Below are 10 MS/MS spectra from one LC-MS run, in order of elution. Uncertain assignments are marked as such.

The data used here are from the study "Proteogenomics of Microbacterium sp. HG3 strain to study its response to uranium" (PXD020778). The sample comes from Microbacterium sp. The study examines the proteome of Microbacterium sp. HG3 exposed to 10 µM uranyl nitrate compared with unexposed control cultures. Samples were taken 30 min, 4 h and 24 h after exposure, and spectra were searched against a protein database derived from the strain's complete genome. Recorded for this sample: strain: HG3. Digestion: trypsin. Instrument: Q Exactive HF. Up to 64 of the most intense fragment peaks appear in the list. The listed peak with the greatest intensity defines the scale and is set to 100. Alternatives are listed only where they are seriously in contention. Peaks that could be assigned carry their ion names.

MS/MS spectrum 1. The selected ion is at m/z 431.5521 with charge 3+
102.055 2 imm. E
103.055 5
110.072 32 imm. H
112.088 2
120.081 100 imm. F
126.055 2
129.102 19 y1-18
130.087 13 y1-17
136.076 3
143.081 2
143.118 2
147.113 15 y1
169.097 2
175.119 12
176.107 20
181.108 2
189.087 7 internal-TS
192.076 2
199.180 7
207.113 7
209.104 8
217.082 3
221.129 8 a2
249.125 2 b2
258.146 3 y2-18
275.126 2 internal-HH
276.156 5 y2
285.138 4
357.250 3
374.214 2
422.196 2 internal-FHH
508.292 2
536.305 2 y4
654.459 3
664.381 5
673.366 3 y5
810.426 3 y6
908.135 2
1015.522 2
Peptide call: FTSFHHFLEK
Confidence: 0.99
Formula: C63H85N15O15 | Observed mass: 1291.634 Da | Order not shown by the fragments: F1-T2, S3-F4, F7-L8

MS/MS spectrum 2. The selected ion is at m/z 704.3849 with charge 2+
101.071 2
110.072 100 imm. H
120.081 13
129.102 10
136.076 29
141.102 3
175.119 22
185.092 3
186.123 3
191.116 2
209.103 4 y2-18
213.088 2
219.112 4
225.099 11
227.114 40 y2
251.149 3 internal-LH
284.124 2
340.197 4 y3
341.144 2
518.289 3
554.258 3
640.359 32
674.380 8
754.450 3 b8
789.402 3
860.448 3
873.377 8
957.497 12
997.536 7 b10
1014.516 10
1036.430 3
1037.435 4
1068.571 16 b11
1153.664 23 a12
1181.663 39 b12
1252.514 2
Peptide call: RAGVGVTLNEALHA
Confidence: 0.90
Formula: C60H102N20O19 | Observed mass: 1406.755 Da | Order not shown by the fragments: R1-L8, N9-E10, H13-A14

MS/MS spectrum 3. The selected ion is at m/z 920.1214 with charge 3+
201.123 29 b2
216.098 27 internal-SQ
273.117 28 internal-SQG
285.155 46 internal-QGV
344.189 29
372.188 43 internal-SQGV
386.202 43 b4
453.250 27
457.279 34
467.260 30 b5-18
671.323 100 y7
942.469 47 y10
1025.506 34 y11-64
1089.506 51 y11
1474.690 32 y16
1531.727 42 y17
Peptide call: ISQGVVVGDGSDIGGGASIM[+15.9949]GTLSGGGTHR
Confidence: 0.45
Lower-ranked matches: ISQGVVVGDGSDIGGGSSIMGTLSGGGTHR (0.10); anything else (0.45)
Observed mass: 2757.342 Da

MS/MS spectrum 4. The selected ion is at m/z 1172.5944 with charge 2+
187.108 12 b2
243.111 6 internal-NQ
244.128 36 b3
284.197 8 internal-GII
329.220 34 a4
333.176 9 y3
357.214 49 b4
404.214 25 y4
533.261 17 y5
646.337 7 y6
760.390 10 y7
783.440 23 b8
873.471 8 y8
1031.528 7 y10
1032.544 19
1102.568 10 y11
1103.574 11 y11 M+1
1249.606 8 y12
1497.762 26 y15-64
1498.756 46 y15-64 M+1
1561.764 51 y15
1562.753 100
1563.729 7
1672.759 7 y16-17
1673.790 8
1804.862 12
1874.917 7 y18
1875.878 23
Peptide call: SVGIIANQPSQM[+15.9949]AGTLNIEAGEK
Confidence: 0.99
Formula: C98H166N28O36S | Observed mass: 2343.174 Da | Order not shown by the fragments: S1-V2, A6-Q8, P9-Q11, G14-T15, G21-K23

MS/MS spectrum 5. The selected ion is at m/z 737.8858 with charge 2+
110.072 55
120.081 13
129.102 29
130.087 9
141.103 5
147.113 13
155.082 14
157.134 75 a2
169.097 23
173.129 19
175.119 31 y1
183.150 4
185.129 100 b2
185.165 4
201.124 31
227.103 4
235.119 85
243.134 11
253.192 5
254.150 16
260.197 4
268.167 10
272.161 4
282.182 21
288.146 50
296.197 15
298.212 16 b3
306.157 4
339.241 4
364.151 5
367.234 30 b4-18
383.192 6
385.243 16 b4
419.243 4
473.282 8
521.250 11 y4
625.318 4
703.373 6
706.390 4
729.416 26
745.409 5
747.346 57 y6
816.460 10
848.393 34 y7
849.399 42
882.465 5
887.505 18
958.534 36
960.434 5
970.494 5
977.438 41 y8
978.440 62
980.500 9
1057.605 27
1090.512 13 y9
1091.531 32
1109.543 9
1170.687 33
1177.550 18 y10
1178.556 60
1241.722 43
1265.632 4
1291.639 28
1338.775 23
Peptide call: AILSLETPESMQR
Confidence: 0.99
Formula: C62H107N17O22S | Observed mass: 1473.757 Da | Order not shown by the fragments: A1-I2, P8-E9, S10-Q12
Likely interfering peptide: HPALVAALTEQLGR (2+), giving b2 235.119, b3 306.157, b4 419.243, y4 473.282, y6 703.373, y7 816.460, y9 958.534, y10 1057.605, y11 1170.687, y12 1241.722, y13 1338.775

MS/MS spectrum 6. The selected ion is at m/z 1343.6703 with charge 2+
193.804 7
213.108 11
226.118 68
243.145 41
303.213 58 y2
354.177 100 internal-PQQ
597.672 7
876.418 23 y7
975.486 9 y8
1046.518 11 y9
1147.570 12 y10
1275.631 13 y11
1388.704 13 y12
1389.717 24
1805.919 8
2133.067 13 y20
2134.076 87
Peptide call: [+42.0106]-SAPQQPGSSTTTIIQTAVNENTDKR
Confidence: 0.90
Formula: C110H184N34O44 | Observed mass: 2685.326 Da | Order not shown by the fragments: S1-Q5, P6-I13, N19-D23, K24-R25

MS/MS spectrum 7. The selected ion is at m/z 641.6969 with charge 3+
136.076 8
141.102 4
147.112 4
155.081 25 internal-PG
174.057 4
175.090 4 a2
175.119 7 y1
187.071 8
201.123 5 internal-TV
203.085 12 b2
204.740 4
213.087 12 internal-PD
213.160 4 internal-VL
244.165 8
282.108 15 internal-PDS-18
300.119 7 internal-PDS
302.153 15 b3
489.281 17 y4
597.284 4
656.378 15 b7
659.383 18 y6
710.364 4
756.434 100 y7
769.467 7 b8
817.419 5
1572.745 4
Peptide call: MAVLLAGLPDSVPGITVNR
Confidence: 0.90
Formula: C85H147N23O25S | Observed mass: 1922.069 Da | Order not shown by the fragments: M1-A2, L4-G7, P9-V12, G14-I15, T16-N18

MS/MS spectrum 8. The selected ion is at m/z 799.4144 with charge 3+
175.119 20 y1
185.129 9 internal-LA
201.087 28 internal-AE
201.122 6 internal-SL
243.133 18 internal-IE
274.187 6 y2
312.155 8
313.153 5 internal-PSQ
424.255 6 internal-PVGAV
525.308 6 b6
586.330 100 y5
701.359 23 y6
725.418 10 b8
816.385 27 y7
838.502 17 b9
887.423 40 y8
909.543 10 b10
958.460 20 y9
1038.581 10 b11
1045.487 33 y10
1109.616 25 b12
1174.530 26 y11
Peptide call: TPVGAVSLLAEAIESAADDPSQVR
Confidence: 0.99
Formula: C102H170N28O38 | Observed mass: 2395.221 Da | Order not shown by the fragments: T1-V6, S7-L8, P20-Q22

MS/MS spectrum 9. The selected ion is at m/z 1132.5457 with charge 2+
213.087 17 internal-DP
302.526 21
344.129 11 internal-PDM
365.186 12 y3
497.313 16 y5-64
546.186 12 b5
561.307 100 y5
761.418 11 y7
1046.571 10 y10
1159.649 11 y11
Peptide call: MSDPDMIDSIIDAVSIPVM[+15.9949]AK
Confidence: 0.90
Formula: C96H162N22O34S3 | Observed mass: 2263.077 Da | Order not shown by the fragments: M1-D5, M6-I10, D12-V14, S15-I16, P17-V18, M19-K21

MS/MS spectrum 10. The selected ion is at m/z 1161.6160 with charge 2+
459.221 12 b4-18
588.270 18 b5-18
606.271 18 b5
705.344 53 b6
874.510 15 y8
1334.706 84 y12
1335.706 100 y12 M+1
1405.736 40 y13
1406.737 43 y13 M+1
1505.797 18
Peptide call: DIFTEVIVAPSFEPAALEVFK
Confidence: 0.90
Formula: C111H168N22O32 | Observed mass: 2321.217 Da | Order not shown by the fragments: D1-E5, I7-V8, P10-E13, P14-K21